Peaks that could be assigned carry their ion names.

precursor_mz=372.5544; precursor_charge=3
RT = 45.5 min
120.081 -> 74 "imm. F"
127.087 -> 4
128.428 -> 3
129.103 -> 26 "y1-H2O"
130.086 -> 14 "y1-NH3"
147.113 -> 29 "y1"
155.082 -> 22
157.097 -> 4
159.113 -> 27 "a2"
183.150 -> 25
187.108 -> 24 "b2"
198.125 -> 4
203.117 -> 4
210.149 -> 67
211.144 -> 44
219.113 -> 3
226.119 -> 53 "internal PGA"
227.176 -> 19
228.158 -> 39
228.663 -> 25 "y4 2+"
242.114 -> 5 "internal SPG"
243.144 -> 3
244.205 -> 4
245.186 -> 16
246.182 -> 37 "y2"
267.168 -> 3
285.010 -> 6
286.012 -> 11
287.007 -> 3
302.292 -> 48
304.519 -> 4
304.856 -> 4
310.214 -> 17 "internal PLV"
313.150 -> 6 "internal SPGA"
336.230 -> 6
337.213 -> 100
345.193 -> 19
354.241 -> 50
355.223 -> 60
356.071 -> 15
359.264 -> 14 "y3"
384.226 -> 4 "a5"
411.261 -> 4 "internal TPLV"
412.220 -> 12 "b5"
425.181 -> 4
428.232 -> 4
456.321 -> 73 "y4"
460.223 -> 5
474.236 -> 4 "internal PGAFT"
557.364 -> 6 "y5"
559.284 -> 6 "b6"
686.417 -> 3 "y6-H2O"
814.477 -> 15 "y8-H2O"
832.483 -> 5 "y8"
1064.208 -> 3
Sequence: VSPGAFTPLVK
Posterior probability: 0.99
Other possibilities: none
PTMs: none
Error: +2.4 ppm
Intensity explained: 44%
Backbone bonds with an ion: 8 of 10
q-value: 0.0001
Taxon: Homo sapiens
Observed mass: 1114.641 Da
Order not fixed by the main ion series: V1-S2, G4-A5

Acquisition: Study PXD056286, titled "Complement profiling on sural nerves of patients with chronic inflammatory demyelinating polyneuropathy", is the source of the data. Sample organism: Homo sapiens. Sample details: material: sural nerve. The peptides result from digestion with trypsin. Which instrument and fragmentation? Q Exactive HF and HCD.